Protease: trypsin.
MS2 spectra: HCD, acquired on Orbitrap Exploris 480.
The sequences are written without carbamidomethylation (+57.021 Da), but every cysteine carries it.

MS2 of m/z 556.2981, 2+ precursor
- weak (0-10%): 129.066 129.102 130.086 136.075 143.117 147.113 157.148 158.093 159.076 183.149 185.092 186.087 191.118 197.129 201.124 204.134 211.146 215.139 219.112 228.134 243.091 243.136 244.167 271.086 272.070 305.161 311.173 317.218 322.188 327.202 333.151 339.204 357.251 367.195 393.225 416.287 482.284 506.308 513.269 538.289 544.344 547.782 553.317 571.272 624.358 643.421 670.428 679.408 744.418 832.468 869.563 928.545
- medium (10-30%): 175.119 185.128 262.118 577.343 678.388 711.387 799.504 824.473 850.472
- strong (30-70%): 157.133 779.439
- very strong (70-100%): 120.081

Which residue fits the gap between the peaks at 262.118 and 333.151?
Difference 71.033, in line with alanine (A) (residue mass 71.037).

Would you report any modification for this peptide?
Modifications to report: none.

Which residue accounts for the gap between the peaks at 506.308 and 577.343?
Measured gap 71.035 versus residue mass 71.037: a match to alanine (A).

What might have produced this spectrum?
1) GGFATTALAFR 0.99

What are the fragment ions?
175.119 y1, 322.188 y2, 393.225 y3, 506.308 y4, 577.343 y5, 678.388 y6, 779.439 y7, 850.472 y8, 262.118 b3, 333.151 b4, 158.093 y1-NH3, 305.161 y2-NH3, 832.468 y8-H2O, 547.782 precursor-NH3++, 157.133 int AL-CO, 185.128 int AL, 191.118 int FA-CO, 219.112 int FA, 120.081 immonium F

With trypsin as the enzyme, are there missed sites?
It has none.